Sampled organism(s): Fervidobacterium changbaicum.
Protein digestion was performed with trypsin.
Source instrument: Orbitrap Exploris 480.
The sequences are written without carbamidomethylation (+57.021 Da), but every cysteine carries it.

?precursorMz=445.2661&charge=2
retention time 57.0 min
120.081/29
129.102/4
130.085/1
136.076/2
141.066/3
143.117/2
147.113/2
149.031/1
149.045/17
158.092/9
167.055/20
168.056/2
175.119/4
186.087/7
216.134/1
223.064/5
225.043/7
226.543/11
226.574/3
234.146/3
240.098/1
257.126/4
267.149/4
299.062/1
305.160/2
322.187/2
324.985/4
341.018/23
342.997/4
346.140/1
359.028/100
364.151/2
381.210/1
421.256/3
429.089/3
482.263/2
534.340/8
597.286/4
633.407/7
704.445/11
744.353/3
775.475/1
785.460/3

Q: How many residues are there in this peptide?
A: 8 residues.

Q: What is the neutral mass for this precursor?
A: First m/z − 1.00728, then × 2: 888.518 Da.

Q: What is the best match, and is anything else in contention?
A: NAAVLVFR (99%)

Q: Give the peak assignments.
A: immonium F at 120.081, y6 at 704.445, a2 at 158.092, y4 at 534.340, b2 at 186.087, y5 at 633.407, b3 at 257.126, y1 at 175.119, y3 at 421.256, y2-NH3 at 305.160, y2 at 322.187, b3-NH3 at 240.098, y7 at 775.475

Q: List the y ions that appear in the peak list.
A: y1, y2, y3, y4, y5, y6 and y7.

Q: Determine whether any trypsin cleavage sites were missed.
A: There are none.